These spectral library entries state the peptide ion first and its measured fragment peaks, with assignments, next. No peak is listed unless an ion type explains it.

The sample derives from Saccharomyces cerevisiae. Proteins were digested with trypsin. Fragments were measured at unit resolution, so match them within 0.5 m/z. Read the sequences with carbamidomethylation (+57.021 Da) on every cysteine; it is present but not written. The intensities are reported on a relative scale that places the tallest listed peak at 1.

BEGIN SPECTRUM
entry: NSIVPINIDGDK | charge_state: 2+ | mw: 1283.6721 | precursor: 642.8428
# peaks
287.2(0.106) "a3"
297.2(0.148) "b3-H2O"
315.2(0.325) "b3"
319.2(0.063) "y3"
396.3(0.029) "b4-H2O"
414.3(0.202) "b4"
436.3(0.178) "y8(2+)"
529.3(0.029) "y5-H2O"
661.4(0.115) "y6"
774.4(0.126) "y7"
871.5(1.000) "y8"
872.5(0.529) "y8+i"
970.6(0.323) "y9"
971.6(0.170) "y9+i"
1083.6(0.074) "y10"
END SPECTRUM
Posterior probability: 0.99

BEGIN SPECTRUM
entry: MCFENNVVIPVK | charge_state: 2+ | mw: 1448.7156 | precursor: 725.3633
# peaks
264.1(0.069) "a2"
292.1(0.082) "b2"
343.3(1.000) "y3"
439.2(0.044) "b3"
456.4(0.330) "y4"
457.4(0.087) "y4+i"
555.4(0.101) "y5"
556.3(0.045) "y5+i"
568.2(0.079) "b4"
579.9(0.041) "y10(2+)"
654.5(0.051) "y6"
659.9(0.040) "y11(2+)"
665.2(0.039) "b5-NH3"
682.4(0.035) "b5"
768.5(0.037) "y7"
796.3(0.091) "b6"
867.4(0.084) "a7"
882.6(0.063) "y8"
895.4(0.046) "b7"
976.5(0.056) "b8-H2O"
1011.6(0.059) "y9"
1107.5(0.049) "b9"
END SPECTRUM
Posterior probability: 0.99

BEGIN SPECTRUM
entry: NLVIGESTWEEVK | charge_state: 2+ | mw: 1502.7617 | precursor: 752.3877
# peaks
200.2(0.118) "a2"
211.1(0.048) "b2-NH3"
228.2(0.293) "b2"
309.2(0.069) "b3-H2O"
327.2(1.000) "b3"
440.3(0.212) "b4"
441.3(0.064) "b4+i"
480.3(0.042) "b5-NH3"
486.3(0.091) "y4-H2O"
504.3(0.110) "y4"
598.4(0.037) "a6"
638.9(0.104) "y11(2+)"
690.4(0.100) "y5"
743.4(0.051) "precursor-H2O(2+)"
791.4(0.121) "y6"
796.5(0.047) "b8-H2O"
878.5(0.101) "y7"
1007.5(0.139) "y8"
1064.5(0.402) "y9"
1065.4(0.044) "y9+i"
1177.6(0.159) "y10"
END SPECTRUM
Posterior probability: 0.99